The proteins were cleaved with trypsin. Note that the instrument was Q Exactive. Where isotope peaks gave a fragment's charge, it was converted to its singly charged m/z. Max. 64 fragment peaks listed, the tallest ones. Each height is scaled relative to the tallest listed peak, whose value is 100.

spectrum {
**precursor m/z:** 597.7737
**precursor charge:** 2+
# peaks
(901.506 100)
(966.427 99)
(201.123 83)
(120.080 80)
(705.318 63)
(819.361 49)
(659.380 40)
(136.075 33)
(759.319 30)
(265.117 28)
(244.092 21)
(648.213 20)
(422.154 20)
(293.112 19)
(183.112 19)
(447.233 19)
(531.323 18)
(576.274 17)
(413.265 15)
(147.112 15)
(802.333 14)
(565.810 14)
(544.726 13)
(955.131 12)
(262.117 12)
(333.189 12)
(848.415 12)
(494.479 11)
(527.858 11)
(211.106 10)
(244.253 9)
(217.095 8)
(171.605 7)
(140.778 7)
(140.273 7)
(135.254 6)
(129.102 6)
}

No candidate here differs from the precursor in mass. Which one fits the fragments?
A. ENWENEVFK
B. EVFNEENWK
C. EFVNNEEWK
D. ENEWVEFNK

Answer: B
b and y ions with a match: 2 for A, 7 for B, 4 for C and 2 for D.

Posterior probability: 99%
Interpreted peaks:
120.080  imm. F
129.102  y1-H2O
147.112  y1
201.123  a2
211.106  b2-H2O
244.092  internal-NE
262.117  internal-FN
333.189  y2
447.233  y3
576.274  y4
705.318  y5
802.333  y6-NH3
819.361  y6
966.427  y7